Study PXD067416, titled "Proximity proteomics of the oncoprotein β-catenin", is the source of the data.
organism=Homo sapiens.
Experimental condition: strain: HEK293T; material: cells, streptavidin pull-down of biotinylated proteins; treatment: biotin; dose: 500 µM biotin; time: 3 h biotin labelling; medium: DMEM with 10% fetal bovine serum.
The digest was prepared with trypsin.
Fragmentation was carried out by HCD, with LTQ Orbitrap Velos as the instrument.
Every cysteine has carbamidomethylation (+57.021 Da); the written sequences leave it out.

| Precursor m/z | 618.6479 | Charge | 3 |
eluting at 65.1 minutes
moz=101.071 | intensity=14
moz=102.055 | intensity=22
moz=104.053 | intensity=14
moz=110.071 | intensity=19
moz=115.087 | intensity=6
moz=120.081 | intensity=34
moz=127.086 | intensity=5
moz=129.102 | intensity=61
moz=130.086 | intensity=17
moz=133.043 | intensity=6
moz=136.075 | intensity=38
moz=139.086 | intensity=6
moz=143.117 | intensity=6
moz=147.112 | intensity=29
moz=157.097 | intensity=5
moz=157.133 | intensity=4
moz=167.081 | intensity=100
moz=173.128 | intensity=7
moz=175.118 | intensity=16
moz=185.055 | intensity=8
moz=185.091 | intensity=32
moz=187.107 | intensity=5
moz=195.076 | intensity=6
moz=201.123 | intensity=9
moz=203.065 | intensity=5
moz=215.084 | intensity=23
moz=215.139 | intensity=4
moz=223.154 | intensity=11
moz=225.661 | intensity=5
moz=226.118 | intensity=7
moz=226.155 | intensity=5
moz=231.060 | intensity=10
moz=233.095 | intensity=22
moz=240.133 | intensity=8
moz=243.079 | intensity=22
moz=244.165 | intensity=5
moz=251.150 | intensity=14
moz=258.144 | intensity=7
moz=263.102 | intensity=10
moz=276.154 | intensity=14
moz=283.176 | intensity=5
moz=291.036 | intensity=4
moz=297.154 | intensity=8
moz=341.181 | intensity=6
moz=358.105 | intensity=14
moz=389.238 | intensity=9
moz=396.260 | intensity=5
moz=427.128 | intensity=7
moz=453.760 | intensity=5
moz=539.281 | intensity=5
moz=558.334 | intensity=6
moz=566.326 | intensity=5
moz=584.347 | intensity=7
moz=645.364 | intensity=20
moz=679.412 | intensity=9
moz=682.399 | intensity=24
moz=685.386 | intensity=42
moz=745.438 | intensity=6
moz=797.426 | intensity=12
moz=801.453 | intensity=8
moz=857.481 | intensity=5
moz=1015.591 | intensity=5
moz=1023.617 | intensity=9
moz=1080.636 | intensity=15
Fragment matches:
mz,ion
147.11,y1
276.15,y2
389.24,y3
685.39,y6
1023.62,y9
1080.64,y10
682.40,y13++
797.43,y15++
129.10,y1-H2O
130.09,y1-NH3
258.14,y2-H2O
243.08,b2-H2O
358.11,b3-H2O
102.06,a1
233.10,a2
283.18,internal-GPK
297.15,internal-PQA
341.18,internal-PSVG
396.26,internal-GPKI
539.28,internal-PQALE
566.33,internal-PSVGPK
101.07,imm. Q
104.05,imm. M
Likeliest peptide: EMDDPSVGPKIPQALEK, probability 0.99
Modifications: none | Precursor error: -1.2 ppm | Intensity explained: 43% | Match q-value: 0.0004 | From protein: Splicing factor 3B subunit 2 (SF3B2, Q13435) | Taxon: Homo sapiens